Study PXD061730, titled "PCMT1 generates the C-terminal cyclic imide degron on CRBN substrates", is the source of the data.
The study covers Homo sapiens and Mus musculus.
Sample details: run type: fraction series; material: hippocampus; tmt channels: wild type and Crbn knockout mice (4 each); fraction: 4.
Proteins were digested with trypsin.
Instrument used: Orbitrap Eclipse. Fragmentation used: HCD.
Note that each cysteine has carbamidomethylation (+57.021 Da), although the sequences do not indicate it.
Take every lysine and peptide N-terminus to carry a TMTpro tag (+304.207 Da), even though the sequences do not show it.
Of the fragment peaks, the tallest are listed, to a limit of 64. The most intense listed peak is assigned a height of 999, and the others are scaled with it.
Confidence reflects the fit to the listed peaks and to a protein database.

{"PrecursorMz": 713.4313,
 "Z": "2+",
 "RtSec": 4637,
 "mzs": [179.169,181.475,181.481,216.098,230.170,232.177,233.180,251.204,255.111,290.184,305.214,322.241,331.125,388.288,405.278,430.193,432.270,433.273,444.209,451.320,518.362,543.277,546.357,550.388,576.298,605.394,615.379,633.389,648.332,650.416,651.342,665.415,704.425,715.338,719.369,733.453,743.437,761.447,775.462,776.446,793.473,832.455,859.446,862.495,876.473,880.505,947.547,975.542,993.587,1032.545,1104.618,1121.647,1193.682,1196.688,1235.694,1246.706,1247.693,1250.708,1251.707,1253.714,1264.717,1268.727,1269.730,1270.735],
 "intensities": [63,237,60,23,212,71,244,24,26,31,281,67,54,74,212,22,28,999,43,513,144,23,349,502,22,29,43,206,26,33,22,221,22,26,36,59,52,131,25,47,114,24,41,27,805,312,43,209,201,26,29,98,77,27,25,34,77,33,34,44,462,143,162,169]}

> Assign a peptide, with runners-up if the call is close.
1. QISQDVK | very strong

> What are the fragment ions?
451.320 y1
550.388 y2
665.415 y3
793.473 y4
880.505 y5
993.587 y6
433.273 b1
546.357 b2
633.389 b3
761.447 b4
876.473 b5
975.542 b6
775.462 y4-18
776.446 y4-17
862.495 y5-18
615.379 b3-18
743.437 b4-18
859.446 b5-17
405.278 a1
518.362 a2
605.394 a3
733.453 a4
947.547 a6
704.425 precursor-18(2+)
216.098 int(SQ)
331.125 int(SQD)
430.193 int(SQDV)
444.209 int(ISQD)
305.214 cleaved tag

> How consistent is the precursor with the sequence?
Referenced to the computed m/z of 713.4315, the error is -0.3 ppm.